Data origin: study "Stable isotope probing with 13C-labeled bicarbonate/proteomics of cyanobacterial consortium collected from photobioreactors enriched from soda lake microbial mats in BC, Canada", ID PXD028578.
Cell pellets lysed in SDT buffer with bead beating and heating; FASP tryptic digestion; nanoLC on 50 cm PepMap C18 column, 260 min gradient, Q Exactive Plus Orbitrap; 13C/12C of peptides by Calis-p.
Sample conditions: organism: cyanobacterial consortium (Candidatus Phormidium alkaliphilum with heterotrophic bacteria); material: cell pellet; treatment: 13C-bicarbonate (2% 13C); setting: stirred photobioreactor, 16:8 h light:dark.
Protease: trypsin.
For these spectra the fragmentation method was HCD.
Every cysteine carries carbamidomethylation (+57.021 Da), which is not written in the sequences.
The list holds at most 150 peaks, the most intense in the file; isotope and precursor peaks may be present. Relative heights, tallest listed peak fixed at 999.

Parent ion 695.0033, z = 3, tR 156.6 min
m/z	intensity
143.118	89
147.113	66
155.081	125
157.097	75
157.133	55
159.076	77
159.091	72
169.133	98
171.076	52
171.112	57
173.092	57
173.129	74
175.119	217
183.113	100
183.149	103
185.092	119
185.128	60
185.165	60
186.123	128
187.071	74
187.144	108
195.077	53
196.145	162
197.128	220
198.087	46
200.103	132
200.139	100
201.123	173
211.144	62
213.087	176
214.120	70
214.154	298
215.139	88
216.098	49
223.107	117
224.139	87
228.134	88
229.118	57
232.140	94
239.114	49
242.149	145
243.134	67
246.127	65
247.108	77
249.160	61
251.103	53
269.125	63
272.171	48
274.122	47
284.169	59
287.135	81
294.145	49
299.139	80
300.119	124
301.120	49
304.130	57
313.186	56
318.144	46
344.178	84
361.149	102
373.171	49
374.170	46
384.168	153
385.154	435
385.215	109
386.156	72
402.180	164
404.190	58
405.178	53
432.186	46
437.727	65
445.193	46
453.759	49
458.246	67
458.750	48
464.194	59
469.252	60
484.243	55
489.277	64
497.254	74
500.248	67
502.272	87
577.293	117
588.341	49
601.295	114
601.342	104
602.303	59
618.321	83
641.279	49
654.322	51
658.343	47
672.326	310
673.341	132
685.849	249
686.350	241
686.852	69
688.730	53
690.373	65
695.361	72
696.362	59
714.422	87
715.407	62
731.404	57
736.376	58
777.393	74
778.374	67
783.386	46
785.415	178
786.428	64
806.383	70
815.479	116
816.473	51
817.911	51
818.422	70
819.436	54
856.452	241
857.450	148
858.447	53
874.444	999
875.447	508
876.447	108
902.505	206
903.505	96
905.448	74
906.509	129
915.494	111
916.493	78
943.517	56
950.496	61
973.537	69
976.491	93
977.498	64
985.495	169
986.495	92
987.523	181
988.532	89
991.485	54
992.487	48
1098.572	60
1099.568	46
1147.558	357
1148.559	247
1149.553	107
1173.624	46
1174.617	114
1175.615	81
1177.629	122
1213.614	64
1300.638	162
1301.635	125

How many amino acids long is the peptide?
It has 20 residues.

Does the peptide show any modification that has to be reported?
No, none to report.

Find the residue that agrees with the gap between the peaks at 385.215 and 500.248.
Observed 115.033, residue mass 115.027, matched to aspartate (D).

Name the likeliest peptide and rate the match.
AGASYYGISDLEALATDTHK
Match probability: 0.99
Lower-ranked matches: none

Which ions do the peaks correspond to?
672.326 y6
856.452 y8
785.415 y7
985.495 y9
1300.638 y12
857.450 y8 iso1
200.103 b3
1301.635 y12 iso1
601.295 y5
385.215 y3
986.495 y9 iso1
287.135 b4
500.248 y4
147.113 y1
1213.614 y11
269.125 b4-H2O
1098.572 y10
284.169 y2
602.303 y5 iso1
484.243 y9-H2O++
858.447 y8 iso2
654.322 y6-H2O
432.186 b5-H2O
1099.568 y10 iso1

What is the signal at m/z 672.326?
Peak at m/z 672.326, assigned y6: the last 6 residues (ATDTHK), charge 1+.

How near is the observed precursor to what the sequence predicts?
Theoretical m/z 695.0041; mass error -1.2 ppm.

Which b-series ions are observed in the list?
b3 and b4.